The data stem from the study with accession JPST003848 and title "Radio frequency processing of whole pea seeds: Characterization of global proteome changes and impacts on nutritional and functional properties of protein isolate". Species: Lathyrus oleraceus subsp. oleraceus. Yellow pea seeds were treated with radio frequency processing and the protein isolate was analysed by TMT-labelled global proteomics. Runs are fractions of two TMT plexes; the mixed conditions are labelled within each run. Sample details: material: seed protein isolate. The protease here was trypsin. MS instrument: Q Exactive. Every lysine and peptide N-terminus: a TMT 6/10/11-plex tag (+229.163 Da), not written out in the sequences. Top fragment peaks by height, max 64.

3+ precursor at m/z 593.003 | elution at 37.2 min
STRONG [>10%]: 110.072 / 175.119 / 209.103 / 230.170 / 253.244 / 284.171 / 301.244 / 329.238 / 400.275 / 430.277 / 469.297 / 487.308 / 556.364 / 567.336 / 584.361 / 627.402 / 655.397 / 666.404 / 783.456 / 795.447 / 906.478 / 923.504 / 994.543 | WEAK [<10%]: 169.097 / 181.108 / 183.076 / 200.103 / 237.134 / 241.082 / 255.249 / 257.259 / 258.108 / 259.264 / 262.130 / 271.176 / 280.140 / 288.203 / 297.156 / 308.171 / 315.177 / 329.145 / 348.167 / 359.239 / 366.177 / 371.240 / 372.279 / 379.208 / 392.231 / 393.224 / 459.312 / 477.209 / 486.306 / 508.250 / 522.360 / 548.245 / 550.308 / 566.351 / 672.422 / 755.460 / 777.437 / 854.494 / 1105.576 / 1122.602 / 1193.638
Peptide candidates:
1. VASPAQAQEVHAALR (0.99)
Chemical formula: C74[13C]4H130N23[15N]O23 | Calculated monoisotopic mass: 1775.9845 Da | Matched intensity: 90% | Backbone bonds with an ion: 14 of 14 | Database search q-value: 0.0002 | Protein match: Triose-phosphate isomerase (KIW84_057850, A0A9D5ANH2) | Protein positions: 176-190 | Observed mass: 1775.987 Da
Fragment matches: Imm-H at 110.072 | PA internal at 169.097 | y1 at 175.119 | HA-28 internal at 181.108 | AQ internal at 200.103 | HA internal at 209.103 | cleaved tag at 230.170 | VH internal at 237.134 | QE internal at 258.108 | y2-17 at 271.176 | HAA internal at 280.140 | y5^2 at 284.171 | y2 at 288.203 | PAQ internal at 297.156 | a1 at 301.244 | VHA internal at 308.171 | AQE internal at 329.145 | b1 at 329.238 | EVH-18 internal at 348.167 | y3 at 359.239 | EVH internal at 366.177 | a2 at 372.279 | VHAA internal at 379.208 | HAAL internal at 393.224 | b2 at 400.275 | y4 at 430.277 | a3 at 459.312 | b3-18 at 469.297 | b3 at 487.308 | y5-17 at 550.308 | a4 at 556.364 | b4-18 at 566.351 | y5 at 567.336 | b4 at 584.361 | a5 at 627.402 | b5 at 655.397 | y6 at 666.404 | a6 at 755.460 | y7-18 at 777.437 | b6 at 783.456 | y7 at 795.447 | b7 at 854.494 | y8-17 at 906.478 | y8 at 923.504 | y9 at 994.543 | y10-17 at 1105.576 | y10 at 1122.602 | y11 at 1193.638